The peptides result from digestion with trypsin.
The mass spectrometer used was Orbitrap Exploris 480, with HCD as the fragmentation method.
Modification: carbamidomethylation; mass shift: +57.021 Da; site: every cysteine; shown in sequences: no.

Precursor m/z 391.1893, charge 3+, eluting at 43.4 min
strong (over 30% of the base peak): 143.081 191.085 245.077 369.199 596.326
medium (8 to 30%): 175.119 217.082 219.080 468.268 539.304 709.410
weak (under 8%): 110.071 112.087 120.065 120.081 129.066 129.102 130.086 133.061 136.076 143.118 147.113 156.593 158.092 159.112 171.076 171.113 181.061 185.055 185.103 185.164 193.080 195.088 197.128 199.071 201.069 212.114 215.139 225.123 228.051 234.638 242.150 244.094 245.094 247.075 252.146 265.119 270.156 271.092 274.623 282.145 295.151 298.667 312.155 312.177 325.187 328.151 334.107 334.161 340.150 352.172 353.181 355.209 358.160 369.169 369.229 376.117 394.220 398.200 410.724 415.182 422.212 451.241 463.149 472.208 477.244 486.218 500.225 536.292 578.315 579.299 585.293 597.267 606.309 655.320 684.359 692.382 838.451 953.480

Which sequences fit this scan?
SMDEIGAVGHR
Assignment confidence: 0.99

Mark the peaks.
110.071  H immonium
112.087  R-NH3 immonium
129.066  int. GA
143.118  int. IG-CO
156.593  y2 2+
158.092  y1-NH3
171.113  int. IG
175.119  y1
185.103  y3 2+
191.085  a2
195.088  int. GH
201.069  b2-H2O
217.082  int. DE-CO
219.080  b2
234.638  y4 2+
242.150  int. IGA
245.077  int. DE
247.075  int. MD
270.156  y5 2+
295.151  y2-NH3
298.667  y6 2+
312.177  y2
334.107  b3
340.150  int. DEI-H2O
352.172  y3-NH3
355.209  y7 2+
358.160  int. DEI
369.199  y3
376.117  int. MDE
410.724  y8-H2O 2+
415.182  int. DEIG
451.241  y4-NH3
463.149  b4
468.268  y4
477.244  y9 2+
539.304  y5
579.299  y6-NH3
596.326  y6
692.382  y7-NH3
709.410  y7
838.451  y8
953.480  y9

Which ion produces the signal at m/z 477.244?
What appears at m/z 477.244 is y9 2+, namely the last 9 residues (DEIGAVGHR), charge 2+.